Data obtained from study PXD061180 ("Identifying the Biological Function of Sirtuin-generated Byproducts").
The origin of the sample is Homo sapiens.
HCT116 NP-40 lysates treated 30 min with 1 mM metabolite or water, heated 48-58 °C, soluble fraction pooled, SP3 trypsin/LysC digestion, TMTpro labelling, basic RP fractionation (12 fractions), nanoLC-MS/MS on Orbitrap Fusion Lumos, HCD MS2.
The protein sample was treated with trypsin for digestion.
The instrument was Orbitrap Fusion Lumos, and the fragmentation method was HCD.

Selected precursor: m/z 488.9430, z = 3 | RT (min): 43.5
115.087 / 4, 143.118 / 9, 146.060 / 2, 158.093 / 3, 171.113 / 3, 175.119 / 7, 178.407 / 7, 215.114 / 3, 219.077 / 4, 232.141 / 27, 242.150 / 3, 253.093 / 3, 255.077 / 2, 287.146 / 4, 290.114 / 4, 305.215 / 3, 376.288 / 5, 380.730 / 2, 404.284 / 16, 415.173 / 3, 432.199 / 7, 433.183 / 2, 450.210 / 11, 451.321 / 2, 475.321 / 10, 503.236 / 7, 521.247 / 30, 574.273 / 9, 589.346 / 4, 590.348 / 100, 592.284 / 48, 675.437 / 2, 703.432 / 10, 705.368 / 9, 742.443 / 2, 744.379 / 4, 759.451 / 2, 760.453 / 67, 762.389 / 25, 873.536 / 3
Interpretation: [TMTpro]-VADIGLAAW[Dioxidation]GR, 0.90
Mods: a TMTpro tag on the N-terminus and dioxidation on W9
Formula: C59[13C]7H106N16[15N]2O19
Calculated monoisotopic mass: 1463.8057 Da
Precursor error: +1.0 ppm
Intensity explained: 89%
Protein: Adenosylhomocysteinase (AHCY, P23526)
Neutral mass: 1463.807 Da
Order taken from the database: none
Fragment matches:
| m/z | ion |
|---|---|
| 175.119 | y1 +R |
| 232.141 | y2 +G |
| 450.210 | y3 +W[Dioxidation] |
| 521.247 | y4 +A |
| 592.284 | y5 +A |
| 705.368 | y6 +L |
| 762.389 | y7 +G |
| 404.284 | b1 +[TMTpro]-V |
| 475.321 | b2 +A |
| 590.348 | b3 +D |
| 703.432 | b4 +I |
| 760.453 | b5 +G |
| 873.536 | b6 +L |
| 158.093 | y1-NH3 |
| 215.114 | y2-NH3 |
| 432.199 | y3-H2O |
| 433.183 | y3-NH3 |
| 503.236 | y4-H2O |
| 742.443 | b5-H2O |
| 376.288 | a1 |
| 675.437 | a4 |
| 143.118 | internal IG-CO |
| 171.113 | internal IG |
| 242.150 | internal GLA |
| 290.114 | internal AW[Dioxidation] |
| 305.215 | cleaved tag |